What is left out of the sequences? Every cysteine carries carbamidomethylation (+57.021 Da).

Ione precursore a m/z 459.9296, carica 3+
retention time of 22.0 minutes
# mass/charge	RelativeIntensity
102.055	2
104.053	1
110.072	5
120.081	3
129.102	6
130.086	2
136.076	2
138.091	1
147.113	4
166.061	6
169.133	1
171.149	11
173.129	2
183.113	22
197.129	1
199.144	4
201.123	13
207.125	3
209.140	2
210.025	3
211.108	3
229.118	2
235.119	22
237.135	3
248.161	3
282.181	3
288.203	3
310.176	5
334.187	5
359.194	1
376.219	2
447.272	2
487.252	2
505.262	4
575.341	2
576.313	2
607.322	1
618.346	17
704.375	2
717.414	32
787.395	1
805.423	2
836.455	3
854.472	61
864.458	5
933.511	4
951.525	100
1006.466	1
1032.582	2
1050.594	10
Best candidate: EVVVPHVIEQTK - 99%
Mods: none | Formula: C62H104N16O19 | Theoretical neutral mass: 1376.7664 Da | Matched intensity: 86% | Cleavages seen: 10 of 11 | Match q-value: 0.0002 | Source protein: Uncharacterized protein (ACA1_163980, L8GQY1) | Precursor neutral mass: 1376.767 Da | Residues whose order the peaks leave open: E1-V2
Peak assignments: 102.06 = a1 | 110.07 = Imm-H | 129.10 = y1-H2O | 130.09 = y1-NH3 | 147.11 = y1 | 169.13 = internal VP-CO | 171.15 = internal VV-CO | 197.13 = internal VP | 199.14 = internal VV | 201.12 = a2 | 207.13 = internal PH-CO | 209.14 = internal HV-CO | 211.11 = b2-H2O | 229.12 = b2 | 235.12 = internal PH | 237.14 = internal HV | 248.16 = y2 | 310.18 = b3-H2O | 334.19 = internal VPH | 359.19 = y3-NH3 | 376.22 = y3 | 447.27 = internal PHVI | 487.25 = y4-H2O | 505.26 = y4 | 576.31 = internal PHVIE | 618.35 = y5 | 704.38 = internal PHVIEQ | 717.41 = y6 | 836.46 = y7-H2O | 854.47 = y7 | 933.51 = y8-H2O | 951.53 = y8 | 1032.58 = y9-H2O | 1050.59 = y9

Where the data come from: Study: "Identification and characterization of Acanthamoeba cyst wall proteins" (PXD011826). Biological source: Acanthamoeba castellanii str. Neff. Cysts bead-beaten, cyst walls purified on Percoll gradient and membrane filtration, reduced, alkylated, trypsin or chymotrypsin digestion; C18 nanoUPLC, 2-40% ACN gradient 40 or 90 min, Q Exactive or Q Exactive HF, data-dependent. Sample conditions: strain: Neff; material: purified mature cyst walls. The digest was prepared with trypsin.